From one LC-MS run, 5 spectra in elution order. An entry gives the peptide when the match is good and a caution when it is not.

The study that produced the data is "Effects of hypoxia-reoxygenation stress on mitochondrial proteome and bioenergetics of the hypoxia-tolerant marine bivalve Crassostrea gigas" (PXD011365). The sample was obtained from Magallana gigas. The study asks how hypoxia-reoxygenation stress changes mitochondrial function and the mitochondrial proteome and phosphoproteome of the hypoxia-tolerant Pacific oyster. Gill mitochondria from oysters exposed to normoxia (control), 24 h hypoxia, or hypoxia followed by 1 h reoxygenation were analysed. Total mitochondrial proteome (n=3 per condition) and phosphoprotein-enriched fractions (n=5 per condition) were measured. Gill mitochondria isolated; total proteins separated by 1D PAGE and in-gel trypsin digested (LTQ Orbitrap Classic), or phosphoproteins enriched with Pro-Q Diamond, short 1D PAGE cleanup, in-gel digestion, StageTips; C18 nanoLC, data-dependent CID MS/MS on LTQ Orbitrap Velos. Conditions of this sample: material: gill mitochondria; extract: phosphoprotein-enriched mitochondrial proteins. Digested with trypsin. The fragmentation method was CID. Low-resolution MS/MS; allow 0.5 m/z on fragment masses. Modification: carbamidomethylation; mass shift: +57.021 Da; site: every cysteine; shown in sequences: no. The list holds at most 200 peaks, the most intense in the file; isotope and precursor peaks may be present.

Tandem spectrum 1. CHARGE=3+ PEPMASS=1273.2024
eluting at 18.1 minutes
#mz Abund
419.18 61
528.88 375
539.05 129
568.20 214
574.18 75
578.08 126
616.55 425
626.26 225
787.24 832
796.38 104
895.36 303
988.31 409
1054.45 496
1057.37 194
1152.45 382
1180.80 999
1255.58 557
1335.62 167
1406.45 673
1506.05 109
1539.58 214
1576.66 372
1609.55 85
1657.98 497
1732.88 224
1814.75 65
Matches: not identified
Observed mass: 3816.585 Da

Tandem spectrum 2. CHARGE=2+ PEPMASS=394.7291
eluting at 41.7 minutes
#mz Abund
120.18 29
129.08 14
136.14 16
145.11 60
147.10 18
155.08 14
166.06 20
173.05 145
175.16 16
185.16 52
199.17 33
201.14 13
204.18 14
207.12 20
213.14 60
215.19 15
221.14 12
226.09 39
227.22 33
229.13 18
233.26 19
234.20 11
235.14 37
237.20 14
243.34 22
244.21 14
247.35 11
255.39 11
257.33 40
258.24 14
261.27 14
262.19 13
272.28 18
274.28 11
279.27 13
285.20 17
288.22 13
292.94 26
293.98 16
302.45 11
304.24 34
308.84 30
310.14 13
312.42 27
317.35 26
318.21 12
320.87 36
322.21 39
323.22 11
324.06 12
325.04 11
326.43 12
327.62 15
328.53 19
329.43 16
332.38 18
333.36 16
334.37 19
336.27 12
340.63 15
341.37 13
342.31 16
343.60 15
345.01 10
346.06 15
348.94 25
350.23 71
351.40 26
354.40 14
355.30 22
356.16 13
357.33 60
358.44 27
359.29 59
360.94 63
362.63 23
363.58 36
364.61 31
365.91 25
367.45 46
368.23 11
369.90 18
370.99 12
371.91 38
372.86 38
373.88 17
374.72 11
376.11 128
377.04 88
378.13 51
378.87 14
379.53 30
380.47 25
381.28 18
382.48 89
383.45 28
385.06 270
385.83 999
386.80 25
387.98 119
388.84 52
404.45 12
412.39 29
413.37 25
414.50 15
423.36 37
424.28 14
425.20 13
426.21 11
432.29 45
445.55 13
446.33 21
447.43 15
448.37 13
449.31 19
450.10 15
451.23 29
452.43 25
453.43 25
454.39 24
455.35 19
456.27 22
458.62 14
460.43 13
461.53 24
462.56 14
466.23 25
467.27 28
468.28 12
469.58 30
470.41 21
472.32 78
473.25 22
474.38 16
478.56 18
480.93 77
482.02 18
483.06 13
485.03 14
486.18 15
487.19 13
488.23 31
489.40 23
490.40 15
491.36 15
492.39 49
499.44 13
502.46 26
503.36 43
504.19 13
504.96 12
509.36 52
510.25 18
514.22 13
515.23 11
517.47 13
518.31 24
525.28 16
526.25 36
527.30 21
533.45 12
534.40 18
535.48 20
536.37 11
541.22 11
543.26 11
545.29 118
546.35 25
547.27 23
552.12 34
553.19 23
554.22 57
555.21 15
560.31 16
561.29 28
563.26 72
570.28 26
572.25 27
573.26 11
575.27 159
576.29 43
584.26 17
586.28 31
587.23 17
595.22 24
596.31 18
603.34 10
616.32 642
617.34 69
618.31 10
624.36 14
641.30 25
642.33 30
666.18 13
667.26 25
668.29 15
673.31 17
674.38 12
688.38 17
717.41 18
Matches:
- ATALDGIK (0.85)
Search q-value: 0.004 | Observed mass: 787.444 Da | Residues whose order the peaks leave open: A1-T2, L4-I7
Fragment assignments: 145.11 (a2) | 173.05 (b2) | 226.09 (b3-H2O) | 385.83 (precursor-H2O²⁺) | 545.29 (y5) | 546.35 (y5 13C) | 616.32 (y6) | 617.34 (y6 13C) | 642.33 (b7)

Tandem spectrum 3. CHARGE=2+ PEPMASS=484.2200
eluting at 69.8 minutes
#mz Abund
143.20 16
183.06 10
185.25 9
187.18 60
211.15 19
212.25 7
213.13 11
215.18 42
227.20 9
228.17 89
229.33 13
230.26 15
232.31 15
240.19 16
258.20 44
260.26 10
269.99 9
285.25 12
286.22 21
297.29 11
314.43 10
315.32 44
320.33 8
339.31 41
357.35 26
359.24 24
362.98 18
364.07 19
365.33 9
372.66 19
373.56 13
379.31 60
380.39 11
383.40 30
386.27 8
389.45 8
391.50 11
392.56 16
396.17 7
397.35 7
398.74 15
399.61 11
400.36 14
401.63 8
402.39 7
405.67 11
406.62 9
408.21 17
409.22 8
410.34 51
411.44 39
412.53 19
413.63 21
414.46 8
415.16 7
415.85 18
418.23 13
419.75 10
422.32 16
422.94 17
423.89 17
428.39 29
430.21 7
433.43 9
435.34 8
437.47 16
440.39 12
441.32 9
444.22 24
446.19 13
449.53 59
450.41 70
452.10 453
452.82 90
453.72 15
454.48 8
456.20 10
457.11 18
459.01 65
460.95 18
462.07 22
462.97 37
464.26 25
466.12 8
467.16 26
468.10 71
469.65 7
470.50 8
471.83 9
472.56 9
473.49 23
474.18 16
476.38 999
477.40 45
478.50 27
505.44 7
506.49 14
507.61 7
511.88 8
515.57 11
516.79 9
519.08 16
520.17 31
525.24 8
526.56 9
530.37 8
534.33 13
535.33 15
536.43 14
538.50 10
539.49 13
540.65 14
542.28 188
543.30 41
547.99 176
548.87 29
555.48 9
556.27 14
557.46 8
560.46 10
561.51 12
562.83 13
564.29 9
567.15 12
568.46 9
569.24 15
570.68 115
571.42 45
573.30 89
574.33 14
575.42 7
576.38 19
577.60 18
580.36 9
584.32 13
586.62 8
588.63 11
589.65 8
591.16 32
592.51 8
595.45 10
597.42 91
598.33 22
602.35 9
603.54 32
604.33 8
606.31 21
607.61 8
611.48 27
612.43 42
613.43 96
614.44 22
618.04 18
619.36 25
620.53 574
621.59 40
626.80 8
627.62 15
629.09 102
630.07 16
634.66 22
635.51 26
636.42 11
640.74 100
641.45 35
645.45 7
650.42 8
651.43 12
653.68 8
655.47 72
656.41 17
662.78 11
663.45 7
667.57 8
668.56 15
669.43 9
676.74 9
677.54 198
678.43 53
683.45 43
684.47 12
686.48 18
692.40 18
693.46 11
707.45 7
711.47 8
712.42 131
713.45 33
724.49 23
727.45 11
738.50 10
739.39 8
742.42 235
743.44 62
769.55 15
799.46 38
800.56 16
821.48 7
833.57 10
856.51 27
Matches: unidentified
Observed mass: 966.425 Da

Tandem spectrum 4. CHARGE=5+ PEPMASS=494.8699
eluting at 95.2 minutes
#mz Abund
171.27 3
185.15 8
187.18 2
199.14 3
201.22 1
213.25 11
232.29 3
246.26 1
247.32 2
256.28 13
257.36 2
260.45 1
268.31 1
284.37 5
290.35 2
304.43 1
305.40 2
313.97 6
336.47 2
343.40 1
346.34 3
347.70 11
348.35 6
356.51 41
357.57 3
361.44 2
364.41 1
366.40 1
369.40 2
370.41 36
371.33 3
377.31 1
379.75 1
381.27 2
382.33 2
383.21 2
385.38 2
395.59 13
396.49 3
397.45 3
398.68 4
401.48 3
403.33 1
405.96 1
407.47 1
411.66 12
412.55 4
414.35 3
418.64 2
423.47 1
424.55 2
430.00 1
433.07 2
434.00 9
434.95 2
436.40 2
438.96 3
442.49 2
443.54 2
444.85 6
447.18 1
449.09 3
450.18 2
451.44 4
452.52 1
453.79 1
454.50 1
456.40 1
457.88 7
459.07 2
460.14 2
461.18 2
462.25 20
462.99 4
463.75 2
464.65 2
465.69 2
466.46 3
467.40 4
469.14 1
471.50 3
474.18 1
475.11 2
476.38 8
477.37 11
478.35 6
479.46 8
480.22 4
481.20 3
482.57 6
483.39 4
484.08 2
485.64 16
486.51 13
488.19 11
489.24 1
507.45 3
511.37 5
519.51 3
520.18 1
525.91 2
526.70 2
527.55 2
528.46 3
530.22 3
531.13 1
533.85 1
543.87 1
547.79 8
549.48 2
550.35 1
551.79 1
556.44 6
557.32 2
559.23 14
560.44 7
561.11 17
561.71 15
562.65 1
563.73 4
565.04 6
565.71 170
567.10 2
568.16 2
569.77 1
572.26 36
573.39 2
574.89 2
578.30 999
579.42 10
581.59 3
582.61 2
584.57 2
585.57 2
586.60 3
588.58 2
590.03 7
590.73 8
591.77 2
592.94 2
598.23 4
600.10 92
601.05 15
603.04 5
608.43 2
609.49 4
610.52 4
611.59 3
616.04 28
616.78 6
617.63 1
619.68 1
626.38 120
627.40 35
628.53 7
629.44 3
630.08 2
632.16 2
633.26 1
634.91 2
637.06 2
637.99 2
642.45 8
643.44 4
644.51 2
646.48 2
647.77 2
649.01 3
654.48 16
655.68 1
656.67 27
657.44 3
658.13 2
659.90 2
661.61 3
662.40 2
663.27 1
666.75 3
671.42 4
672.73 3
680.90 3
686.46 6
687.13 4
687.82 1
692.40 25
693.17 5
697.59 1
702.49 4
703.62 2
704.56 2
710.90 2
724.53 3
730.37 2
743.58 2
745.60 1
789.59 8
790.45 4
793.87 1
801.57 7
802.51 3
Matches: no reliable match
Observed mass: 2469.313 Da

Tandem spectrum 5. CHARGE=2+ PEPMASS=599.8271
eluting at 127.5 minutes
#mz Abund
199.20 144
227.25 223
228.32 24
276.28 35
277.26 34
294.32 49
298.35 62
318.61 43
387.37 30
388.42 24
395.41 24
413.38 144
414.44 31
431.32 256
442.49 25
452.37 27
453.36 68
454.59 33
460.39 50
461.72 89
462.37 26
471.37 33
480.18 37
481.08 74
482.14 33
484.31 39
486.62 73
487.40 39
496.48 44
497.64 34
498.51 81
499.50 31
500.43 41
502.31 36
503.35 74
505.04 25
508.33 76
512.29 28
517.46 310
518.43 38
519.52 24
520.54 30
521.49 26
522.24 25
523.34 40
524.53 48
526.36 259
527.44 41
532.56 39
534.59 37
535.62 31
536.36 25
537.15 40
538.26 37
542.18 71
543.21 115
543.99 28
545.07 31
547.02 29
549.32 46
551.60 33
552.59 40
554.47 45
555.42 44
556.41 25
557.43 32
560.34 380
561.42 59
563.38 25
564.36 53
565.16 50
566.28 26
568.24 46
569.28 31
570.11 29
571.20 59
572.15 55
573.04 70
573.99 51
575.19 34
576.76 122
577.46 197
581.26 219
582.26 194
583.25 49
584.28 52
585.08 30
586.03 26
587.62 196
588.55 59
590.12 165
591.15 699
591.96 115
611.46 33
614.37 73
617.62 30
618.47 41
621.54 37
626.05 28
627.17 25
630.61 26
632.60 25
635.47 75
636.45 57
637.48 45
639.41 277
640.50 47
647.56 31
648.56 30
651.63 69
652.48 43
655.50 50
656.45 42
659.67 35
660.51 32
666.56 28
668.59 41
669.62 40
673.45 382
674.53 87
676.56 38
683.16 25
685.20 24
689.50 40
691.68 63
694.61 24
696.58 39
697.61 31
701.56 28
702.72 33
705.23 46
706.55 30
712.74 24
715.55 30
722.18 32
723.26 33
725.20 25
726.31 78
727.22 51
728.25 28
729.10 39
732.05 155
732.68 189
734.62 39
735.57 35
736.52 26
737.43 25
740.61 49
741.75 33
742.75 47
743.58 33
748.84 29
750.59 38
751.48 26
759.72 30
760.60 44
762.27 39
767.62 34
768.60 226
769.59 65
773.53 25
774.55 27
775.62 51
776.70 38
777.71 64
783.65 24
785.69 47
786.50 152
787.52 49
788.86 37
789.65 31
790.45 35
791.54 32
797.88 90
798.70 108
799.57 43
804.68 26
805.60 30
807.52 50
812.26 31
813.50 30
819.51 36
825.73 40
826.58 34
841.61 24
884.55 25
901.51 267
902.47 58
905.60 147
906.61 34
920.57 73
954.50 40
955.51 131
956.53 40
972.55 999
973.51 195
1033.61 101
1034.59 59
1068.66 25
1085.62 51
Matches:
- LEGLPYIEHK (0.55)
- PSIEVLEHFK (0.15)
Observed mass: 1197.640 Da
Fragment assignments (first sequence): 413.38 (y3 or b4) | 526.36 (y4) | 527.44 (y4 13C) | 591.15 (precursor-H2O²⁺) | 673.45 (b6) | 674.53 (b6 13C) | 768.60 (b7-H2O) | 769.59 (b7-H2O 13C) | 786.50 (y6 or b7) | 1085.62 (y9)